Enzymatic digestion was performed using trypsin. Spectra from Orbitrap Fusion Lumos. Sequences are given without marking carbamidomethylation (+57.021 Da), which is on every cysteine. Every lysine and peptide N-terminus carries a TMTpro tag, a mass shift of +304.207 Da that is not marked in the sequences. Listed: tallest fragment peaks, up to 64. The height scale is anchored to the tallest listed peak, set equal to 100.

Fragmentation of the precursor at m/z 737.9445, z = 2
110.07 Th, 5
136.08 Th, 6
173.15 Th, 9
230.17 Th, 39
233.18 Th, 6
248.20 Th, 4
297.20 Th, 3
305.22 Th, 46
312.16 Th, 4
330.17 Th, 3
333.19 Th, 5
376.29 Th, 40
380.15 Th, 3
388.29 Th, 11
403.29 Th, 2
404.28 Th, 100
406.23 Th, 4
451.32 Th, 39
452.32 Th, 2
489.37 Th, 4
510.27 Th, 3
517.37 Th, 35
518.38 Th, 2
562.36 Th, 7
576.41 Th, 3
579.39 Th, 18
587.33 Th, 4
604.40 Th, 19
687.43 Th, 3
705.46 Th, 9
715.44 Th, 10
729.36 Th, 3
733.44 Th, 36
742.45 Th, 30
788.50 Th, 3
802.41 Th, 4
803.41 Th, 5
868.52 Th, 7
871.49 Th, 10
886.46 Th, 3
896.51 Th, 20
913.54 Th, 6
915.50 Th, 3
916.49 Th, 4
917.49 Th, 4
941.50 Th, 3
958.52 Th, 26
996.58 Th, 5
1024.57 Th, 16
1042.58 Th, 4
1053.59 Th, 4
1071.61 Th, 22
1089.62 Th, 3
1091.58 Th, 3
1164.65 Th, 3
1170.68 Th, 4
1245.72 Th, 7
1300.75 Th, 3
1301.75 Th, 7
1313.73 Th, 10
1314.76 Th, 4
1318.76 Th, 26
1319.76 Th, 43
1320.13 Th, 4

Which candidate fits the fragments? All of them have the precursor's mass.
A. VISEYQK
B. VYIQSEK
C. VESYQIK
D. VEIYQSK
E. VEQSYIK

VISEYQK (A). Tally of matched b and y ions: 12 for A, 4 for B, 4 for C, 4 for D and 4 for E.

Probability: 99%
Peaks accounted for: 136.08 Y immonium, 305.22 whole tag, 312.16 int(ISE-H2O), 330.17 int(ISE), 376.29 a1, 380.15 int(SEY), 404.28 b1, 451.32 y1, 489.37 a2, 517.37 b2, 562.36 y2-NH3, 576.41 a3, 579.39 y2, 604.40 b3, 715.44 b4-H2O, 733.44 b4, 742.45 y3, 868.52 a5, 871.49 y4, 896.51 b5, 941.50 y5-NH3, 958.52 y5, 996.58 a6, 1024.57 b6, 1053.59 y6-H2O, 1071.61 y6